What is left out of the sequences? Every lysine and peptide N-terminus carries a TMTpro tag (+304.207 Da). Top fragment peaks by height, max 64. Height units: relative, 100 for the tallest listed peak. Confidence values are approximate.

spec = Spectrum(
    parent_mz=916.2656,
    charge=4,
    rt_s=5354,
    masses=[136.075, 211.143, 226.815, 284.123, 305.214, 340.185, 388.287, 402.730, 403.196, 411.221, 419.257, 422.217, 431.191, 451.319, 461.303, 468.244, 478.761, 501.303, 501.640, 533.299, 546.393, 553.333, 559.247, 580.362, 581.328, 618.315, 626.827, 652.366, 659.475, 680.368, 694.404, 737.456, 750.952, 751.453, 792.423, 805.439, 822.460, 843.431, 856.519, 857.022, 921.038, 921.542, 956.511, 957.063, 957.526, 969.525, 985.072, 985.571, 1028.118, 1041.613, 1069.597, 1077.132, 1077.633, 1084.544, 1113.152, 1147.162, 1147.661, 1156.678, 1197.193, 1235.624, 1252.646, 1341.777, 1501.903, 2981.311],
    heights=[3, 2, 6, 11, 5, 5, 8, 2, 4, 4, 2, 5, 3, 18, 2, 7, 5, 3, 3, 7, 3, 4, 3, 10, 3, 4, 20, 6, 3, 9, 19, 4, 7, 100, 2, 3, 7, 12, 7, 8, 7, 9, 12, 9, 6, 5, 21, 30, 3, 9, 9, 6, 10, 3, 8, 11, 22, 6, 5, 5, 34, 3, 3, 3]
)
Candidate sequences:
  NNFYLIKPIEAGLAASVPADFQNEK (confident, 99%)
Theoretical neutral mass: 3661.0337 Da
Mass error: -0.1 ppm
Share of listed intensity explained: 84%
Bonds covered: 18 of 24
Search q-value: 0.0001
Protein: DUF2066 domain-containing protein (Bd2077, Q6MLD5)
Species: Bdellovibrio bacteriovorus
Neutral mass: 3661.033 Da
Assigned peaks: 451.32 (y1) | 580.36 (y2) | 694.40 (y3) | 822.46 (y4) | 969.53 (y5) | 1252.65 (y8) | 626.83 (y8 2+) | 419.26 (b1) | 533.30 (b2) | 680.37 (b3) | 843.43 (b4) | 956.51 (b5) | 1069.60 (b6) | 1501.90 (b7) | 751.45 (b7 2+) | 856.52 (b9 2+) | 921.04 (b10 2+) | 985.07 (b12 2+) | 1041.61 (b13 2+) | 1077.13 (b14 2+) | 805.44 (y4-NH3) | 402.73 (y4-H2O 2+) | 1235.62 (y8-NH3) | 618.32 (y8-NH3 2+) | 1147.16 (b16-H2O 2+) | 1147.66 (b16-NH3 2+) | 1197.19 (b17-NH3 2+) | 652.37 (a3) | 211.14 (internal PI) | 284.12 (internal PAD) | 340.19 (internal PIE) | 411.22 (internal PIEA) | 431.19 (internal PADF) | 468.24 (internal PIEAG) | 546.39 (internal IK) | 559.25 (internal PADFQ) | 581.33 (internal PIEAGL) | 659.48 (internal LIK) | 136.08 (imm Y) | 305.21 (tag ion) | 857.02 (b9 2+ iso1) | 921.54 (b10 2+ iso1) | 985.57 (b12 2+ iso1) | 1077.63 (b14 2+ iso1)

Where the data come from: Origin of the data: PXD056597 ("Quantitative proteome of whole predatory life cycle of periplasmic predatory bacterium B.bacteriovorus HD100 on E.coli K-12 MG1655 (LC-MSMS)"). Sampled organism(s): Bdellovibrio bacteriovorus HD100. The sample: strain: HD100 and K-12 MG1655; material: cell pellet; genotype: wild type; medium: Ca/HEPES buffer. Enzymatic digestion was performed using trypsin. Analysis was carried out on Orbitrap Fusion Lumos.